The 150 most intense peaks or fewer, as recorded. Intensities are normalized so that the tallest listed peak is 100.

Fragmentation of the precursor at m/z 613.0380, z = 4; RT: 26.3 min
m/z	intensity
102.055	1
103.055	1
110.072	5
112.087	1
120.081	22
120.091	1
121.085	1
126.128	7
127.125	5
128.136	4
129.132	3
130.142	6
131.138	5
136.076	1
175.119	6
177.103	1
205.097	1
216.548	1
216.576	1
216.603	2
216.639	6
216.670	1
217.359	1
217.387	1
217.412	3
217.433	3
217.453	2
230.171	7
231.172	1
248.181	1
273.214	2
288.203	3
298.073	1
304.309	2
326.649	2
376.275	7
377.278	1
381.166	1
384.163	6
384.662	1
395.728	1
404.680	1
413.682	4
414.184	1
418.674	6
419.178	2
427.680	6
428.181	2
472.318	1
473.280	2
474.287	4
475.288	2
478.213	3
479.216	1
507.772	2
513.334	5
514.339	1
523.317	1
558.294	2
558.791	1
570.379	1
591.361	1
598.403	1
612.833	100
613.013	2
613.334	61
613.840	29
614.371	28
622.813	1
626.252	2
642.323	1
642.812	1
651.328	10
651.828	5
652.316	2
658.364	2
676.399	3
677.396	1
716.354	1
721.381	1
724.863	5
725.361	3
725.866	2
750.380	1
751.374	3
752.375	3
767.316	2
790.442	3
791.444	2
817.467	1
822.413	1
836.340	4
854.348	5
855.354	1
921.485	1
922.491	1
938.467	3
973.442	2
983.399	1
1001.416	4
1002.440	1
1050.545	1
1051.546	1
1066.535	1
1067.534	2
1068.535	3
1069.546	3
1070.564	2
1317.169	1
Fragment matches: 376.275 is y1 +K[TMT6plex]; 513.334 is y2 +H; 676.399 is y3 +Y; 790.442 is y4 +N; 395.728 is y4(2+); 507.772 is y6(2+) +SH; 558.294 is y7(2+) +T; 622.813 is y8(2+) +E; 651.328 is y9(2+) +G; 724.863 is y10(2+) +F; 381.166 is b1 +[TMT6plex]-C[Trioxidation]; 326.649 is b3(2+) +RD; 767.316 is b4 +D; 384.163 is b4(2+); 854.348 is b5 +S; 427.680 is b5(2+); 1001.416 is b6 +F; 642.323 is y9-H2O(2+); 642.812 is y9-NH3(2+); 716.354 is y10-NH3(2+); 836.340 is b5-H2O; 418.674 is b5-H2O(2+); 983.399 is b6-H2O; 177.103 is int. FG-CO; 205.097 is int. FG; 102.055 is E immonium; 110.072 is H immonium; 112.087 is R-NH3 immonium; 120.081 is F immonium; 136.076 is Y immonium; 230.171 is cleaved tag; 126.128 is reporter ion; 127.125 is reporter ion; 128.136 is reporter ion; 129.132 is reporter ion; 130.142 is reporter ion; 131.138 is reporter ion; 121.085 is F immonium+i; 231.172 is cleaved tag+i; 377.278 is y1+i; 384.662 is b4(2+)+i; 419.178 is b5-H2O(2+)+i; 428.181 is b5(2+)+i; 514.339 is y2+i; 558.791 is y7(2+)+i; 651.828 is y9(2+)+i; 677.396 is y3+i; 725.361 is y10(2+)+i; 725.866 is y10(2+)+2i; 791.444 is y4+i; 855.354 is b5+i
Peptide candidates:
- [TMT6plex]-C[Trioxidation]RDDSFFGETSHNYHK[TMT6plex] - highly likely, 90%
Modified residues: a TMT 6/10/11-plex tag on the N-terminus, trioxidation on C1 and a TMT 6/10/11-plex tag on K16
Formula: C99[13C]8H155N27[15N]2O35S
Precursor error: +2.4 ppm
Explained intensity: 36%
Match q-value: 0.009
Neutral mass: 2448.123 Da
Residues the ladder does not order: R2-D3, S11-H12

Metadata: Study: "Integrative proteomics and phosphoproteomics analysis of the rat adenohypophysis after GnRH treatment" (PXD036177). Species sampled: Rattus norvegicus. The enzyme used for digestion was trypsin. Instrument: Q Exactive HF, HCD.